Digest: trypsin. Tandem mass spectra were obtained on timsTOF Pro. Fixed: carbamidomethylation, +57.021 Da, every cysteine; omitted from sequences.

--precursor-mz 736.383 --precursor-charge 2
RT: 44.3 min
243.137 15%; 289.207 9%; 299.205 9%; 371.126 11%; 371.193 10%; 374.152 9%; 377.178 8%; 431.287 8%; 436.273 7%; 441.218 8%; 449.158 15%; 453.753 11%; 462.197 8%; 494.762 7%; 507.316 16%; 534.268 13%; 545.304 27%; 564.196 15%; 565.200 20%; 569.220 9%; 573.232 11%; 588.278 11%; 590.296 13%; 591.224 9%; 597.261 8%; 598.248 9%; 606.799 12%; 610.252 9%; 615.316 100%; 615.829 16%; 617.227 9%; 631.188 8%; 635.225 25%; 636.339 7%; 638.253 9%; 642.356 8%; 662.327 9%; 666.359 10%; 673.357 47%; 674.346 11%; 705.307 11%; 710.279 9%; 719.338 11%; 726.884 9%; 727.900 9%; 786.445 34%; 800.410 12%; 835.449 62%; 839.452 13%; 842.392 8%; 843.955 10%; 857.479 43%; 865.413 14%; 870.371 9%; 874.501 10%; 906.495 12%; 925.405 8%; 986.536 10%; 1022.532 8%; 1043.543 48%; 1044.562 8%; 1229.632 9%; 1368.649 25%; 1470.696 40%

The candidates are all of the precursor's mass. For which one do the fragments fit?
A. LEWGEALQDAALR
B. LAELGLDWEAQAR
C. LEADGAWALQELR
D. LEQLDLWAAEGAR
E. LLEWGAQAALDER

Result: A, LEWGEALQDAALR. Count of matched b and y ions: 9 for A, 0 for B, 6 for C, 4 for D and 1 for E.

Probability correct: 99%
Annotation: y5 at 545.30; y6 +Q at 673.36; y7 +L at 786.45; y8 +A at 857.48; y9 +E at 986.54; y10 +G at 1043.54; y11 +W at 1229.63; y11++ at 615.32; b2 +LE at 243.14; y11-NH3++ at 606.80; b5-H2O at 597.26; int GEAL at 371.19